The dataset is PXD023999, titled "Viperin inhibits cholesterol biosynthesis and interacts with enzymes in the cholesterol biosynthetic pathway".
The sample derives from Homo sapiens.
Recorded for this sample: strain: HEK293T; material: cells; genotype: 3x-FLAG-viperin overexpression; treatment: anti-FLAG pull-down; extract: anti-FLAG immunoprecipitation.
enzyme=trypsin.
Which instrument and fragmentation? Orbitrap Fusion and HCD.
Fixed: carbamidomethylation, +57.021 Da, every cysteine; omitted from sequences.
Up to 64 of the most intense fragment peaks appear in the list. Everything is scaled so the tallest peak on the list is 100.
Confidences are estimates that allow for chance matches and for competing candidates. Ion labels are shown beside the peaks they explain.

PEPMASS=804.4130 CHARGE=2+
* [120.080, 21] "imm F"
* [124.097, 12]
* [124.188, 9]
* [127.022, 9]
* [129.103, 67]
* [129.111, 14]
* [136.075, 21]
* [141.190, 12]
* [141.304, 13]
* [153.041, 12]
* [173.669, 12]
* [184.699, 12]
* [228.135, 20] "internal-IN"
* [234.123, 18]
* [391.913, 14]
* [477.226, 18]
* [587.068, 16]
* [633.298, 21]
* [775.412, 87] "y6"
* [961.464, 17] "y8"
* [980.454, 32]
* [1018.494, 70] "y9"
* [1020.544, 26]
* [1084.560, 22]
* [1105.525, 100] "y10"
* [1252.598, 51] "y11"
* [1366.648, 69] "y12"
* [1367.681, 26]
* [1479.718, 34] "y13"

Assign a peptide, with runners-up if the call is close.
KINFSGGEPFLQDR
Confidence: 99%
Next best: none found

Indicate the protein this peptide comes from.
S-adenosylmethionine-dependent nucleotide dehydratase RSAD2 (RSAD2, Q8WXG1), residues 119 to 132.

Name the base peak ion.
The peak at m/z 1105.525 is the ion y10, which here means the last 10 residues (SGGEPFLQDR), charge 1+.

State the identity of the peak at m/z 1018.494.
Ion: y9. m/z: 1018.494. Corresponds to the last 9 residues (GGEPFLQDR), charge 1+.

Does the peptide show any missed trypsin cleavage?
1, C-terminal to K1.